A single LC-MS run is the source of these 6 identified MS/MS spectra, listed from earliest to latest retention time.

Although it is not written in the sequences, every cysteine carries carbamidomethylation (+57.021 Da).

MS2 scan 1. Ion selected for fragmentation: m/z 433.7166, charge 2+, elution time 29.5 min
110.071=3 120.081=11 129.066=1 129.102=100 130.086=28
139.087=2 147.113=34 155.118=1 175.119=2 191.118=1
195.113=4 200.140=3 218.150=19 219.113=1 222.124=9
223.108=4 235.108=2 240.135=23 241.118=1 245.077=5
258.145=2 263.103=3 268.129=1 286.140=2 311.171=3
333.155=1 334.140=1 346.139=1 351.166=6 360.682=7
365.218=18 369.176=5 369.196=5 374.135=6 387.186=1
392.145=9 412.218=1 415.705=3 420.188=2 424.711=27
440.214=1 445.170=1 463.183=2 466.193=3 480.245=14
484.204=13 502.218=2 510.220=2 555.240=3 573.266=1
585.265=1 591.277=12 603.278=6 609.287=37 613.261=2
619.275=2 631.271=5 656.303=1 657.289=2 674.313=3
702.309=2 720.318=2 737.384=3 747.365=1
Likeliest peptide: EKEDFAK, very strong, 99%
Modified residues: none
Monoisotopic mass: 865.4181 Da
Matched intensity: 84%
Ions assigned:
- immonium F, 120.081
- y1-18, 129.102
- y1-17, 130.086
- y1, 147.113
- internal FA-28, 191.118
- y2-18, 200.140
- y2, 218.150
- internal FA, 219.113
- internal DF-28, 235.108
- b2-18, 240.135
- b2-17, 241.118
- internal ED, 245.077
- b2, 258.145
- internal DF, 263.103
- internal DFA, 334.140
- y6-17^2, 360.682
- y3, 365.218
- b3-18, 369.176
- y6^2, 369.196
- internal EDF-18, 374.135
- b3, 387.186
- internal EDF, 392.145
- precursor-18^2, 424.711
- internal EDFA, 463.183
- y4, 480.245
- b4-18, 484.204
- b4, 502.218
- y5-18, 591.277
- y5, 609.287
- b5-18, 631.271
- b6-18, 702.309
- b6, 720.318
- y6, 737.384

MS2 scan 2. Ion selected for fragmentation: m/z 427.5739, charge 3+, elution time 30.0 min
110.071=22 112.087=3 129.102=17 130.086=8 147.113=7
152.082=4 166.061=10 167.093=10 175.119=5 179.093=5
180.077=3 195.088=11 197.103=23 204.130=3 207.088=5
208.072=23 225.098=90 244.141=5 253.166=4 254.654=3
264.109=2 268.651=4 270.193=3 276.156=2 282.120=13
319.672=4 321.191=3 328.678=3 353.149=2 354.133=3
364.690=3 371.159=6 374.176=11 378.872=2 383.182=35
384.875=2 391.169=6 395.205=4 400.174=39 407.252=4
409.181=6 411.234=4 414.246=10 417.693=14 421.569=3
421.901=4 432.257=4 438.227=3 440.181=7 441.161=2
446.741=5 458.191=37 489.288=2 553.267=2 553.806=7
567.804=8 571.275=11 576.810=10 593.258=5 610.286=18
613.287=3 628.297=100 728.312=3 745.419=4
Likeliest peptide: LRHEAERLEK, strong, 90%
Modified residues: none
Monoisotopic mass: 1279.6997 Da
Matched intensity: 15%
Ions assigned:
- immonium H, 110.071
- immonium R-17, 112.087
- y1-18, 129.102
- y1-17, 130.086
- y1, 147.113
- b3^2, 204.130
- b2-17, 253.166
- b4^2, 268.651
- b2, 270.193
- y2, 276.156
- b3, 407.252
- precursor-18^3, 421.569
- precursor-17^3, 421.901
- b7-17^2, 438.227
- b7^2, 446.741
- b9^2, 567.804
- y6, 745.419

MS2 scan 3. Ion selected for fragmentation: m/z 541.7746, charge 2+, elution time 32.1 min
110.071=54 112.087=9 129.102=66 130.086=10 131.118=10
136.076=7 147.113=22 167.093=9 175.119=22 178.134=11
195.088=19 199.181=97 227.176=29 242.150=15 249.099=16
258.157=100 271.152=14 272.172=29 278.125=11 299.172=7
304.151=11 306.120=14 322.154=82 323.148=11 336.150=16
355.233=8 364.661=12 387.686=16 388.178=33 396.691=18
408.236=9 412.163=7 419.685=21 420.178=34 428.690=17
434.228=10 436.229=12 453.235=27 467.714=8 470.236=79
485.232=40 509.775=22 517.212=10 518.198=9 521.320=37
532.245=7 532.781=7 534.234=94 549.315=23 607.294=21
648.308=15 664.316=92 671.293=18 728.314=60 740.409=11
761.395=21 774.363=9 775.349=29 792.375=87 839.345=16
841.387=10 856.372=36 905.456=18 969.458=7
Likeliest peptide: ILQGHPDM(ox)R, very strong, 99%
Modified residues: oxidation on M8
Monoisotopic mass: 1081.5339 Da
Matched intensity: 77%
Ions assigned:
- immonium H, 110.071
- immonium R-17, 112.087
- internal GH-28, 167.093
- y1, 175.119
- internal GH, 195.088
- a2, 199.181
- b2, 227.176
- internal LQ, 242.150
- y2-64, 258.157
- internal LQG, 299.172
- y5-64^2, 304.151
- y2, 322.154
- internal QGH, 323.148
- y5^2, 336.150
- b3, 355.233
- y6^2, 364.661
- y7-64^2, 396.691
- y7-18^2, 419.685
- y7-17^2, 420.178
- y7^2, 428.690
- internal LQGH, 436.229
- y8-64^2, 453.235
- y4-64, 470.236
- y8^2, 485.232
- precursor-64^2, 509.775
- y4-17, 517.212
- a5, 521.320
- y4, 534.234
- b5, 549.315
- y5-64, 607.294
- y6-64, 664.316
- y5, 671.293
- y6, 728.314
- b7, 761.395
- y7-64, 792.375
- y7-17, 839.345
- y7, 856.372
- y8-64, 905.456
- y8, 969.458

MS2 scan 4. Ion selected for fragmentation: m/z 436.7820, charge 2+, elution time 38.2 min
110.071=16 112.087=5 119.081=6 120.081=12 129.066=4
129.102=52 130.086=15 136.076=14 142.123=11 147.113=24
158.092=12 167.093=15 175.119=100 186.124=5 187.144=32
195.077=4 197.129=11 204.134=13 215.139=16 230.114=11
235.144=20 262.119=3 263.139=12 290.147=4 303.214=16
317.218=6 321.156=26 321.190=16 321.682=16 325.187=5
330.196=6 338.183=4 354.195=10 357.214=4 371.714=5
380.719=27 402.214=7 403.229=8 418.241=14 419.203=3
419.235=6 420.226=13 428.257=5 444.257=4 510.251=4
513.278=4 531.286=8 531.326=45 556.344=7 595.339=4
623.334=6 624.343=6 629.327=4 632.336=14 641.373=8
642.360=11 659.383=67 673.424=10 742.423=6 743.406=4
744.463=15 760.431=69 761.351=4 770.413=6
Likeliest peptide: KAGSVLIGK, strong, 90%
Modified residues: none
Monoisotopic mass: 871.5491 Da
Matched intensity: 16%
Ions assigned:
- y1-18, 129.102
- y1-17, 130.086
- y1, 147.113
- y2-18, 186.124
- y2, 204.134
- y3, 317.218
- b6, 556.344
- y7, 673.424
- y8, 744.463

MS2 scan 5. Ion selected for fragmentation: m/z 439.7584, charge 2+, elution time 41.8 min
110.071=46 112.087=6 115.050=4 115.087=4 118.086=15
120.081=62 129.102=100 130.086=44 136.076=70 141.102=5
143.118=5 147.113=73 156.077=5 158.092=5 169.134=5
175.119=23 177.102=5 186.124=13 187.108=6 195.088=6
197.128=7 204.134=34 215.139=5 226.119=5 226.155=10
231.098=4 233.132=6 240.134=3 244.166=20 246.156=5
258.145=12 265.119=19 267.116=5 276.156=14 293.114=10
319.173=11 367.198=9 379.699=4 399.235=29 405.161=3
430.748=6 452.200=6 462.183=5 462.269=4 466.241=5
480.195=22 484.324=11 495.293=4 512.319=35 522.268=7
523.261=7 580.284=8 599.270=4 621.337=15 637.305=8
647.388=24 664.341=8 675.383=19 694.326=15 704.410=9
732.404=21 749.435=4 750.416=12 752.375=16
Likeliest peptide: RIEIYGK, strong, 95%
Modified residues: none
Monoisotopic mass: 877.5022 Da
Matched intensity: 52%
Ions assigned:
- immonium R-17, 112.087
- y1-18, 129.102
- y1-17, 130.086
- immonium Y, 136.076
- y1, 147.113
- y2-18, 186.124
- y2-17, 187.108
- y2, 204.134
- y3, 367.198
- b3, 399.235
- precursor-18^2, 430.748
- y4-18, 462.269
- a4, 484.324
- b4-17, 495.293
- b4, 512.319
- a5, 647.388
- b5, 675.383
- a6, 704.410
- b6, 732.404

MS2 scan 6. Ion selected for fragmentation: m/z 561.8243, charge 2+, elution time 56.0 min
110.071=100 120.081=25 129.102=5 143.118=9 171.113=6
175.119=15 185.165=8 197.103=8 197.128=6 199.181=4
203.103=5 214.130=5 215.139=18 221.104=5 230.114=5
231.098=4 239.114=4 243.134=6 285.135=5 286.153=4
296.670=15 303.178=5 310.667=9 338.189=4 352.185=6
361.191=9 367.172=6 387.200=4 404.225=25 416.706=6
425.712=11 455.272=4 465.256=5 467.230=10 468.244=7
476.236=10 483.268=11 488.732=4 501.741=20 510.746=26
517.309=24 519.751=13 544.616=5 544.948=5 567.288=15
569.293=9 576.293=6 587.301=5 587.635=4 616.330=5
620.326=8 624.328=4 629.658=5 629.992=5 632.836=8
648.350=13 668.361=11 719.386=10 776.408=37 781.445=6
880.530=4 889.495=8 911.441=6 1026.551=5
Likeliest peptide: EIVIVTGYTK, strong, 90%
Modified residues: none
Monoisotopic mass: 1121.6332 Da
Matched intensity: 9%
Ions assigned:
- y1-18, 129.102
- a2, 215.139
- b2, 243.134
- y4, 468.244
- y5, 569.293
- y6, 668.361
- y7, 781.445
Likely interfering peptide: GRPATHTETSILFHTQHLGAMLTQR (5+, m/z 561.49): y1 175.119, b2 214.130, y2 303.178, y3 404.225, b5 483.268, y4 517.309, b6 620.326, y5 648.350, y6 719.386, y7 776.408, y8 889.495, y9 1026.551

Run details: The proteins were cleaved with trypsin. Fragmentation by HCD; spectra measured on Orbitrap Exploris 480.